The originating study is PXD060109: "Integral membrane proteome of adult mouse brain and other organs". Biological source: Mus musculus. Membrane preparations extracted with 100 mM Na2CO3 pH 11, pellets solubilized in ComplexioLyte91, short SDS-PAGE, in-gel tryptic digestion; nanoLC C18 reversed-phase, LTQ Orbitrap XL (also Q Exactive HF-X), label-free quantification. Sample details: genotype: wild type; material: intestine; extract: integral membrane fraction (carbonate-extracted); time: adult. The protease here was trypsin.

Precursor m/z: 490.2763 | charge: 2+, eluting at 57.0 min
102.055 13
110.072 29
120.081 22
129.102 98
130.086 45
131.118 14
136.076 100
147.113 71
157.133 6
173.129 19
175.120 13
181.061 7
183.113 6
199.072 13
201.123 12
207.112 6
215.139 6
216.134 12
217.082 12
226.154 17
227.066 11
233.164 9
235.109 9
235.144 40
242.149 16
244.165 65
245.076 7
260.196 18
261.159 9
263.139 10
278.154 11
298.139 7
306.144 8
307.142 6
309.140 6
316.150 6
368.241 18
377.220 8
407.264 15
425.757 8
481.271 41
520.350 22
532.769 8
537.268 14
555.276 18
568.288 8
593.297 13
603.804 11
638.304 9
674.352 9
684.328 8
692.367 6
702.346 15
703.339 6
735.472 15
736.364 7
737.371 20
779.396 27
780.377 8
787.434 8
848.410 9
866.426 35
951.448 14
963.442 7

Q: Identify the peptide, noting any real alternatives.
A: EDSKLFLK (99%)

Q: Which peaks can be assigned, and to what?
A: y1 at 147.11 | y2 at 260.20 | y3 at 407.26 | y4 at 520.35 | y6 at 735.47 | y6++ at 368.24 | y7++ at 425.76 | b2 at 245.08 | y1-H2O at 129.10 | y1-NH3 at 130.09 | b2-H2O at 227.07 | b5-H2O at 555.28 | b6-H2O at 702.35 | a1 at 102.06 | a2 at 217.08 | precursor-H2O++ at 481.27 | imm(F) at 120.08

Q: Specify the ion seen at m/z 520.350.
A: Ion y4 is the peak at m/z 520.350: the last 4 residues (LFLK), charge 1+.